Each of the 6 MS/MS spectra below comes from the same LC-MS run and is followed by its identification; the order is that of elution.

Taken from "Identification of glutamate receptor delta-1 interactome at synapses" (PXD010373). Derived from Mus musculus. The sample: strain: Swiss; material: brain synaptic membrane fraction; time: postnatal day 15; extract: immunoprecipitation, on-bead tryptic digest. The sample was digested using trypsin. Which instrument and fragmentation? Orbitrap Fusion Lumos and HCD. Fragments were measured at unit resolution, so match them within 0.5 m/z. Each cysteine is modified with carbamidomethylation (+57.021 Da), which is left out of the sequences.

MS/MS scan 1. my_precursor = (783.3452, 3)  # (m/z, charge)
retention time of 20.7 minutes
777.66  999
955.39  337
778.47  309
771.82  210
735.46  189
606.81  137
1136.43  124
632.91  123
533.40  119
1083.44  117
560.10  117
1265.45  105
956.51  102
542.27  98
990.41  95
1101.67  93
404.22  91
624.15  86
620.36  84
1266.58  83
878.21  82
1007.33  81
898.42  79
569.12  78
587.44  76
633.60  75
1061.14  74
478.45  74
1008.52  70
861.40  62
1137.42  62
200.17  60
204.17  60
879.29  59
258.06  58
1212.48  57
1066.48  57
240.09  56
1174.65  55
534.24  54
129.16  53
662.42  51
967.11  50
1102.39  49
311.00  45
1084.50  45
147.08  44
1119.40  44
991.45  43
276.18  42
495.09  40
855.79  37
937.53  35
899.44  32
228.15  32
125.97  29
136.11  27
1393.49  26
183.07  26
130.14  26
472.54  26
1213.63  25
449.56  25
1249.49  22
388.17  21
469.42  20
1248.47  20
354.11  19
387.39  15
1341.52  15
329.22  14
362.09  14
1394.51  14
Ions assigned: y1 at 147.08, y2 at 276.18, y3 at 404.22, y4 at 533.40, y5 at 620.36, y6 at 735.46, y7 at 898.42, y8 at 955.39, y9 at 1083.44, y9^2 at 542.27, y10 at 1212.48, y10^2 at 606.81, y11 at 1341.52, y17^2 at 1061.14, b2 at 228.15, b3 at 329.22, b7 at 878.21, b8 at 1007.33, b9 at 1136.43, b10 at 1265.45, b11 at 1393.49, y1-18 at 129.16, y9-17 at 1066.48, b7-17 at 861.40, b8-17 at 990.41, b9-17 at 1119.40, b10-17 at 1248.47, b10-18^2 at 624.15, a2 at 200.17, b9-18^2 or b9-17^2 at 560.10, b18^2 or y18-18^2 at 1101.67, p-18^3 at 777.66, Y immonium at 136.11, y4 isotope at 534.24, b7 isotope at 879.29, y7 isotope at 899.44, y8 isotope at 956.51, b8-17 isotope at 991.45, y9 isotope at 1084.50, b9 isotope at 1137.42, y10 isotope at 1213.63, b10 isotope at 1266.58, b11 isotope at 1394.51
Best candidate: QVTRDYDEEEQGYDSEKEK (prob. 0.99)
Elemental formula: C97H146N26O42
Bond coverage: 14 of 18
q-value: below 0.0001
From protein: Serine and arginine-rich splicing factor 11 (Srsf11, E9Q6E5)

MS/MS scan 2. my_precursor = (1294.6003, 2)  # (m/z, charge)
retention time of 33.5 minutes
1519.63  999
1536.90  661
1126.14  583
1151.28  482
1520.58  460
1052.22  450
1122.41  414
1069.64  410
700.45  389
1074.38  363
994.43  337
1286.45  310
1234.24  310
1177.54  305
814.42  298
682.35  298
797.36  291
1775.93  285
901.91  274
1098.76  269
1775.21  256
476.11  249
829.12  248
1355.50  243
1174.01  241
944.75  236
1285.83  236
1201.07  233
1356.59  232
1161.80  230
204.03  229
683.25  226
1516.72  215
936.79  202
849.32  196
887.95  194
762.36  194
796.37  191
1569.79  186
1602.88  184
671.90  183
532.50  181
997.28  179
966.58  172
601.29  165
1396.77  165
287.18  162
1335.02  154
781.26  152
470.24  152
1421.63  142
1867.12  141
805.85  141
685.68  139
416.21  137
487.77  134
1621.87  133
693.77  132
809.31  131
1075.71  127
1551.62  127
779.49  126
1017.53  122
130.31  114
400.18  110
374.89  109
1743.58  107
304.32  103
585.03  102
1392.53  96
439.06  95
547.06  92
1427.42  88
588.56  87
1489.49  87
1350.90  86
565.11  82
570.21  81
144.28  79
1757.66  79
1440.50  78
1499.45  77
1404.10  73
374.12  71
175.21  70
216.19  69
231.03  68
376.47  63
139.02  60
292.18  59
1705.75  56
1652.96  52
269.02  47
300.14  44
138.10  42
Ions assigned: y1 at 175.21, y2 at 304.32, y4 at 476.11, y8 at 849.32, y18 at 1519.63, y21^2 at 887.95, y23^2 at 994.43, b4 at 374.12, b6 at 601.29, b7 at 700.45, b8 at 814.42, b11 at 1069.64, b20 at 1652.96, y2-17 at 287.18, y21-17 at 1757.66, b5-17 at 470.24, b7-18 at 682.35, b8-18 at 796.37, b8-17 at 797.36, a16 at 1396.77, p-18^2 at 1285.83, p-17^2 at 1286.45, y18 isotope at 1520.58
Best candidate: STGQLNVNPGTPGSGGGGGGSGNTTTAER (prob. 0.90)
Elemental formula: C101H166N36O44
Bond coverage: 10 of 28
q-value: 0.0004
From protein: Protein furry homolog (Fry, E9Q8I9)

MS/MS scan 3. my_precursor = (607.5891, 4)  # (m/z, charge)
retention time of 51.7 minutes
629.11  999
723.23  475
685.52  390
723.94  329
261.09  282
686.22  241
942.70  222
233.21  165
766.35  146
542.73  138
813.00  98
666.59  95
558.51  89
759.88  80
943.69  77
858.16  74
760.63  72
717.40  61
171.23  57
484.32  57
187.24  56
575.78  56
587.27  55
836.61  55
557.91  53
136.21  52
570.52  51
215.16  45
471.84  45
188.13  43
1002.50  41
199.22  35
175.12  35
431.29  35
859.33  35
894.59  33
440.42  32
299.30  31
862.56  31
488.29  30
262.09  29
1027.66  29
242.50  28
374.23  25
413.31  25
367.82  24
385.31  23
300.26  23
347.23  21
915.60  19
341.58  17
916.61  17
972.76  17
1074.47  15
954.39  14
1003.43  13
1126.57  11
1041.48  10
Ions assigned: y1 at 175.12, y3 at 347.23, y4 at 484.32, y5^2 at 299.30, y6^2 at 367.82, y14^2 at 836.61, y16^2 at 942.70, y16^3 at 629.11, y17^3 at 666.59, y18^2 at 1027.66, y18^3 at 685.52, y19^3 at 723.23, y20^3 at 766.35, b2 at 261.09, b3 at 374.23, b4 at 431.29, a2 at 233.21
Best candidate: MEIGLPDEKGRLQILHIHTAR (prob. 0.99)
Elemental formula: C106H179N33O30S
Bond coverage: 11 of 20
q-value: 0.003
From protein: Vesicle-fusing ATPase (Nsf, P46460)

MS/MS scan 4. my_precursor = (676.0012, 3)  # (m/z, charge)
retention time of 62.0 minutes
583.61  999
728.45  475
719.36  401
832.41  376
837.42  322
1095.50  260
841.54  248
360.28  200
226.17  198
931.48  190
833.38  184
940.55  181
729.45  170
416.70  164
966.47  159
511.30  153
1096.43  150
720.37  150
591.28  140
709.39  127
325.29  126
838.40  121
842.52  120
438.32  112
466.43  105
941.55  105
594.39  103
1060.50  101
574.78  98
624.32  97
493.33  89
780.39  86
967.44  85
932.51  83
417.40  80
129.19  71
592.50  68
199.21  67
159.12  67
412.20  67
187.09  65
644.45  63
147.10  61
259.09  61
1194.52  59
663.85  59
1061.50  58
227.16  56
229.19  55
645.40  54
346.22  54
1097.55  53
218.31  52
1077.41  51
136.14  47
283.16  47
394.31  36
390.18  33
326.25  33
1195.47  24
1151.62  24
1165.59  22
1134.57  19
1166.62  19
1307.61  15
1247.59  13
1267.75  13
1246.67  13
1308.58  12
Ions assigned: y1 at 147.10, y3 at 346.22, y4 at 493.33, y5 at 594.39, y6 at 709.39, y7 at 780.39, y8 at 837.42, y9 at 966.47, y10 at 1095.50, y11 at 1194.52, y12 at 1307.61, b5 at 591.28, b6 at 719.36, b6^2 at 360.28, b7 at 832.41, b7^2 at 416.70, b8 at 931.48, b8^2 at 466.43, b9 at 1060.50, b11 at 1246.67, b17^2 at 940.55, y10-18 at 1077.41, Y immonium at 136.14, b6 isotope at 720.37, b7 isotope at 833.38, y8 isotope at 838.40, b8 isotope at 932.51, y9 isotope at 967.44, b9 isotope at 1061.50, y10 isotope at 1096.43, y11 isotope at 1195.47, y12 isotope at 1308.58
Best candidate: RDYGVQLVEEGADTFQAK (prob. 0.99)
Elemental formula: C88H136N24O31
Bond coverage: 12 of 17
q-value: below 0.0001
From protein: Large ribosomal subunit protein uL15m (Mrpl15, Q9CPR5)

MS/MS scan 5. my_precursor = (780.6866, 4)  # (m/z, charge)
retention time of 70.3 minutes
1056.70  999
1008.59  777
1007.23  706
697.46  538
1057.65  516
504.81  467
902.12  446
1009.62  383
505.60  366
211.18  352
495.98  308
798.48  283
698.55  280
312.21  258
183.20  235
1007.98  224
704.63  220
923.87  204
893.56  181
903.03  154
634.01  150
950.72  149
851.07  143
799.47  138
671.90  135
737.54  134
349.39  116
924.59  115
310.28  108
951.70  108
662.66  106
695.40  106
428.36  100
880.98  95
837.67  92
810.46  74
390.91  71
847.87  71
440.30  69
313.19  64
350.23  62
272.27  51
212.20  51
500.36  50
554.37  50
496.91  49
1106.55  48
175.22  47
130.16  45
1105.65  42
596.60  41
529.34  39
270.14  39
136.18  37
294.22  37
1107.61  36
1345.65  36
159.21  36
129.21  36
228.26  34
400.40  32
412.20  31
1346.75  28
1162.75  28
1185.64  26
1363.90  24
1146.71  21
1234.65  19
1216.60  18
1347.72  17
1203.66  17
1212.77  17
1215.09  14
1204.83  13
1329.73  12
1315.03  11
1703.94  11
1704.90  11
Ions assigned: b14^2 at 695.40, b20^2 at 1007.98, y1-17 at 130.16, b27-18^2 at 1363.90, a5 at 428.36, y20^2 or b21^2 at 1056.70
Best candidate: LLGATELPIVTPALRAIGNIVTGTDEQTQK (prob. 0.90)
Elemental formula: C137H235N37O45
Bond coverage: 2 of 29
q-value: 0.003
From protein: Importin subunit alpha-1 (Kpna2, P52293)

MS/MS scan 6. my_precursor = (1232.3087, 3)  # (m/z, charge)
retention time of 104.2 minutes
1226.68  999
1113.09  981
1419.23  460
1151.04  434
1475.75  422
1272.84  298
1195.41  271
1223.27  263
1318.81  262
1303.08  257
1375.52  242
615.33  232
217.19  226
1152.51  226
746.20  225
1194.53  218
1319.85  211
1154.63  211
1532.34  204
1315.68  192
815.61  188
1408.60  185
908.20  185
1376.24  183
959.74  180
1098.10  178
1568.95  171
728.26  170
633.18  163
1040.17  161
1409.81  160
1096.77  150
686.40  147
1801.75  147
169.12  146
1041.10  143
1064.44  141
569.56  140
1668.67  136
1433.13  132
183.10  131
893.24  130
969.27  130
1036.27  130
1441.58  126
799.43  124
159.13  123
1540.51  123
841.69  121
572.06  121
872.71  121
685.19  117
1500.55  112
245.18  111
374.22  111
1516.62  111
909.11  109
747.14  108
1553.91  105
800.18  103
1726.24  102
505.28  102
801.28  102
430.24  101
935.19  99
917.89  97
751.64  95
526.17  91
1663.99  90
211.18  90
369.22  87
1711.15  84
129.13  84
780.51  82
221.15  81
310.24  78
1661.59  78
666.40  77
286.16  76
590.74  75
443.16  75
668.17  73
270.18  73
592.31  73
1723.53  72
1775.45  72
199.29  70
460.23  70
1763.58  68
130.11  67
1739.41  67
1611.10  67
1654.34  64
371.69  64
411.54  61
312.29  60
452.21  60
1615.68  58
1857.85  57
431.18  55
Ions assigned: y3 at 374.22, y9 at 1064.44, y24^2 at 1318.81, y25^2 at 1375.52, y26^2 at 1419.23, y27^2 at 1475.75, y31^2 at 1668.67, y32^2 at 1726.24, y32^3 at 1151.04, b2 at 245.18, b6 at 633.18, b15 at 1615.68, b16^2 at 872.71, b19^2 at 1036.27, b23^2 at 1223.27, b24^2 at 1272.84, b31^2 at 1661.59, b32^2 at 1711.15, y1-18 at 129.13, b6-18 at 615.33, b7-18 at 728.26, a2 at 217.19, b7 or y20^3 at 746.20, p-18^3 at 1226.68, W immonium at 159.13
Best candidate: LMDGSEILSLLESARKPTEFIGGVSSTTQSWVQK (prob. 0.99)
Elemental formula: C162H264N42O54S
Bond coverage: 15 of 33
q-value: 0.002
From protein: Band 4.1-like protein 3 (Epb41l3, Q9WV92)